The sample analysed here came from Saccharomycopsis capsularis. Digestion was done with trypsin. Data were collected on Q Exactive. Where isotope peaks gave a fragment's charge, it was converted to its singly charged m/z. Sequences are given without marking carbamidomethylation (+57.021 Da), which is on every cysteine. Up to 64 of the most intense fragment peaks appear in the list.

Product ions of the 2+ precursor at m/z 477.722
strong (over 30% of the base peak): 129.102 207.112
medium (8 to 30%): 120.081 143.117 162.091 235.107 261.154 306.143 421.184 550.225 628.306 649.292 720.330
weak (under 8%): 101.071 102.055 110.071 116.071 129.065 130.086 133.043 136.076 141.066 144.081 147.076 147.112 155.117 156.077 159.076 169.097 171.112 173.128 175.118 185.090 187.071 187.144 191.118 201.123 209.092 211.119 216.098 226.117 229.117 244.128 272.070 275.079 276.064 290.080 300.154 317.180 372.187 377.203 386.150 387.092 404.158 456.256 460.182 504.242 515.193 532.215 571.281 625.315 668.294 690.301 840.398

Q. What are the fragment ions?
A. 147.112 [y1 +K]; 261.154 [y2 +N]; 421.184 [y3 +C]; 550.225 [y4 +E]; 649.292 [y5 +V]; 720.330 [y6 +A]; 235.107 [b2 +SF]; 306.143 [b3 +A]; 129.102 [y1-H2O]; 130.086 [y1-NH3]; 244.128 [y2-NH3]; 404.158 [y3-NH3]; 532.215 [y4-H2O]; 207.112 [a2]; 143.117 [AV-CO internal]; 171.112 [AV internal]; 201.123 [VE-CO internal]; 229.117 [VE internal]; 272.070 [EC-H2O internal]; 275.079 [CN internal]; 290.080 [EC internal]; 300.154 [AVE internal]; 460.182 [AVEC internal]; 102.055 [Imm-E]; 120.081 [Imm-F]; 133.043 [Imm-C(cam)]

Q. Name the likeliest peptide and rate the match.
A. SFAVECNK - 99%

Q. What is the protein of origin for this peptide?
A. COPII subunit (DASC09_005790, A0AAV5QFY2, Saccharomycopsis crataegensis), residues 521 to 528.

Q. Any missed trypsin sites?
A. No missed cleavages.

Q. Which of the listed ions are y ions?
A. y1, y2, y3, y4, y5 and y6.